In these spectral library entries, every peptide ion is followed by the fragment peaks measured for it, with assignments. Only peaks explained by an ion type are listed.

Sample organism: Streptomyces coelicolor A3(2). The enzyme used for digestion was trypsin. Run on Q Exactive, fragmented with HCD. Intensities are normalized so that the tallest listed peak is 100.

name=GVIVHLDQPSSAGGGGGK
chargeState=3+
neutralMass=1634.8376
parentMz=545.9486
101.071/11 (Q immonium) | 110.071/66 (H immonium) | 129.101/100 (a2) | 130.085/11 (y1-NH3) | 131.081/7 (y3²⁺) | 147.112/17 (y1) | 157.096/31 (b2) | 167.080/8 (int(PS-H2O)) |
185.091/7 (int(PS)) | 186.122/8 (y2-H2O) | 204.133/20 (y2) | 223.153/18 (int(HL-CO)) | 237.134/23 (int(VH)) | 251.148/20 (int(HL)) | 261.154/20 (y3) | 270.179/18 (b3) |
318.175/19 (y4) | 350.216/34 (int(IVH)) | 366.175/20 (int(HLD)) | 375.196/20 (y5) | 432.216/56 (y6) | 463.298/5 (int(IVHL)) | 465.241/8 (int(VHLD)) | 478.310/7 (a5) |
494.233/12 (int(HLDQ)) | 503.253/29 (y7) | 506.302/14 (b5) | 572.268/6 (y8-H2O) | 590.283/40 (y8) | 619.387/9 (b6) | 634.302/3 (y14²⁺) | 659.311/4 (y9-H2O) |
677.314/26 (y9) | 734.415/9 (b7) | 774.364/20 (y10) | 862.467/17 (b8) | 885.400/8 (y11-NH3)
Estimated confidence: firm, 99%

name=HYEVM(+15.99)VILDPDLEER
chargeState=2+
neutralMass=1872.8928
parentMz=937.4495
110.071/56 (H immonium) | 175.117/31 (y1) | 213.084/10 (int(DP)) | 273.132/39 (a2) | 301.126/59 (b2) | 304.157/12 (y2) | 412.157/41 (b3-H2O) | 529.235/13 (b4) |
546.281/9 (y4) | 676.269/12 (b5) | 758.363/100 (y6)
Estimated confidence: firm, 99%

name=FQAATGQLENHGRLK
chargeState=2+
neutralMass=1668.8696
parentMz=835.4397
120.080/100 (F immonium) | 129.101/44 (y1-H2O) | 130.085/7 (y1-NH3) | 147.112/42 (y1) | 259.105/12 (b2-NH3) | 276.132/51 (b2) | 347.167/16 (b3) | 473.317/12 (y4) |
610.371/39 (y5) | 966.532/9 (y8)
Estimated confidence: firm, 99%

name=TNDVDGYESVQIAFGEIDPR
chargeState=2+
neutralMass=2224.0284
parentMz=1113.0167
120.080/6 (F immonium) | 136.075/6 (Y immonium) | 158.092/1 (y1-NH3) | 175.118/14 (y1) | 198.086/1 (b2-H2O) | 216.096/7 (b2) | 254.159/2 (y2-H2O) | 255.143/2 (y2-NH3) |
272.169/100 (y2) | 303.127/4 (a3) | 313.110/2 (b3-H2O) | 314.097/2 (b3-NH3) | 331.121/18 (b3) | 334.135/1 (int(FGE)) | 336.114/1 (int(DGY)) | 387.192/1 (y3) |
686.342/7 (y6) | 833.407/8 (y7) | 904.445/15 (y8) | 1017.521/4 (y9) | 1128.554/1 (y10-NH3) | 1145.583/5 (y10) | 1331.685/2 (y12) | 1460.730/2 (y13)
Estimated confidence: firm, 99%